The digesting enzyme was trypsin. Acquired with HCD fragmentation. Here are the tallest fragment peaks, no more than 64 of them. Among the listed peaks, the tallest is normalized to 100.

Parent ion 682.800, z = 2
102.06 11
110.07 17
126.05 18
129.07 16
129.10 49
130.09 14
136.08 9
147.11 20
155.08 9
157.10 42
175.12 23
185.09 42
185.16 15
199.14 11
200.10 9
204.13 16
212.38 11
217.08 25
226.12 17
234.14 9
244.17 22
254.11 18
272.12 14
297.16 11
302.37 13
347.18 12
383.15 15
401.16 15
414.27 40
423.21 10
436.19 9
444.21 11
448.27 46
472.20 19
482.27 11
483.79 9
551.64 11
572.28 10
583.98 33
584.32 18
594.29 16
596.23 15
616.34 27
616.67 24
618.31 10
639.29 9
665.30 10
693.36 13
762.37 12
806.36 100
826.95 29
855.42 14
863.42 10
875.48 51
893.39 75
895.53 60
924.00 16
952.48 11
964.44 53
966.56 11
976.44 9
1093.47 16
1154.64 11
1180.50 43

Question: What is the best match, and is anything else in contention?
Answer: SPSEASPIC(+57.02)TC(+57.02)R, probability 99%

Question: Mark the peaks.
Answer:
102.06,immonium E
157.10,a2
175.12,y1
185.09,b2
254.11,b3-H2O
272.12,b3
383.15,b4-H2O
401.16,b4
436.19,y3
444.21,a5
472.20,b5
596.23,y4
639.29,y11 2+
806.36,y6
893.39,y7
964.44,y8
1093.47,y9
1180.50,y10

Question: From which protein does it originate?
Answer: Ephrin type-B receptor 1 (Ephb1, Q8CBF3, Mus musculus), residues 293 to 304 (shared; other genes: 2).

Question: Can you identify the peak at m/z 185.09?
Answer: m/z 185.09: b2, the first 2 residues (SP), charge 1+.

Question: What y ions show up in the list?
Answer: y1, y3, y4, y6, y7, y8, y9, y10 and y11.